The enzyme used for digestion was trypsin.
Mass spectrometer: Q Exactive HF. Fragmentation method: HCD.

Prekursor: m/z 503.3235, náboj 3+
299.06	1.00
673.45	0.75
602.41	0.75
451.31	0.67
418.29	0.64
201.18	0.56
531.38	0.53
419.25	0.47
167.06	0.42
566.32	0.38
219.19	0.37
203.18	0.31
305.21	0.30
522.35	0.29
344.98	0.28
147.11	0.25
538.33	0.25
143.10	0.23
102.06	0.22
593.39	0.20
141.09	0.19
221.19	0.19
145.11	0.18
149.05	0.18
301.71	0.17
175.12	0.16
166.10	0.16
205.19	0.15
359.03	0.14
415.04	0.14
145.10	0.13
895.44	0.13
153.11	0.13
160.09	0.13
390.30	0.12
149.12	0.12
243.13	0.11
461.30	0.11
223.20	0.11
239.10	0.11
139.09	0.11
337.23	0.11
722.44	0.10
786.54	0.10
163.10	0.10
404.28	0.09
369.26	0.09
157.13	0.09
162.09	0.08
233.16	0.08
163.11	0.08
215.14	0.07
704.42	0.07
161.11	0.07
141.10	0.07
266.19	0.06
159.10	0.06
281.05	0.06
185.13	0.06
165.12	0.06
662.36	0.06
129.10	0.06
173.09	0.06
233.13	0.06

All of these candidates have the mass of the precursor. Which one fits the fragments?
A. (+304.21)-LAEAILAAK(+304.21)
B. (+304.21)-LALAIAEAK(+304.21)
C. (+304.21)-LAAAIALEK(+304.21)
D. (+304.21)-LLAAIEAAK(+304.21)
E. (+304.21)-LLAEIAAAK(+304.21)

D

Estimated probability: 0.99
Assigned peaks:
b4	673.45
b3	602.41
y1	451.31
b1	418.29
b2	531.38
intact tag	305.21
y2	522.35
Imm-E	102.06
y3	593.39
a1	390.30
y4	722.44
b5	786.54
y4-H2O	704.42